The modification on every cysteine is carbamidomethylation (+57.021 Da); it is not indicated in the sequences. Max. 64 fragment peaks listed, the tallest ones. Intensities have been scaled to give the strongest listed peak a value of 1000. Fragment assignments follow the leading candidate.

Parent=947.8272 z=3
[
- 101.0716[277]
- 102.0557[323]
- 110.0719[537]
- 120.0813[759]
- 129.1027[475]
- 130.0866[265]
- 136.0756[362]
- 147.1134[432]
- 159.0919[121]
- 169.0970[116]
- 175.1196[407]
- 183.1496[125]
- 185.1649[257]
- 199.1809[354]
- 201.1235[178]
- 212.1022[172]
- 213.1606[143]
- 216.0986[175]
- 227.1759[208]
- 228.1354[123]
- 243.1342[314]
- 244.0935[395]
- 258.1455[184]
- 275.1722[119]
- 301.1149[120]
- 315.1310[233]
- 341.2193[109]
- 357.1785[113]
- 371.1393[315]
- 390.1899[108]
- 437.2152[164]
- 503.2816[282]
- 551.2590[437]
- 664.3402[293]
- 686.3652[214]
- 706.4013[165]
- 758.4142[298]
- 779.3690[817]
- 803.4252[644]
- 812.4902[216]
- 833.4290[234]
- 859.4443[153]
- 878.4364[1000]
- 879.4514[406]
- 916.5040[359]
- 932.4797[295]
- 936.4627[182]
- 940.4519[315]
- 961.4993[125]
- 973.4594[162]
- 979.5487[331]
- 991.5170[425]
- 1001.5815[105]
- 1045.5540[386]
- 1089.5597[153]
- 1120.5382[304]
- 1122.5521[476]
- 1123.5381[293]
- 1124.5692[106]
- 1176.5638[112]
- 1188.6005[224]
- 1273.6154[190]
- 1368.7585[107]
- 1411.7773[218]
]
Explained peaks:
| m/z | ion |
|---|---|
| 101.07 | Q immonium |
| 102.06 | E immonium |
| 129.10 | y1-18 |
| 130.09 | y1-17 |
| 147.11 | y1 |
| 199.18 | a2 |
| 227.18 | b2 |
| 258.15 | y2-17 |
| 275.17 | y2 |
| 315.13 | internal NEA |
| 341.22 | b3 |
| 357.18 | internal LNE |
| 503.28 | y4 |
| 803.43 | y7 |
| 879.45 | y15-17^2 |
| 916.50 | y8 |
| 936.46 | y16-17^2 |
| 1045.55 | y9 |
Call: LLNEAAELVNQLM(ox)LNNEISNVDIQK [0.90]
Calculated mass: 2840.4590 Da; Backbone bonds with an ion: 8 of 24; Source protein: non-specific serine/threonine protein kinase (Tb03.3K10.210, Q57V67); Location: 451-475; Species: Trypanosoma brucei; Observed mass: 2840.460 Da; Residues whose order the peaks leave open: E4-N16, S19-V21, D22-I23

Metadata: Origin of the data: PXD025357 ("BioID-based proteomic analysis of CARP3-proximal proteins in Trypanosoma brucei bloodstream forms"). Material from Trypanosoma brucei was analysed. Experimental condition: material: cells; time: bloodstream form. The digest was prepared with trypsin. The data come from Q Exactive. Processing: isotope clusters collapsed and converted to charge 1; other peaks left as measured.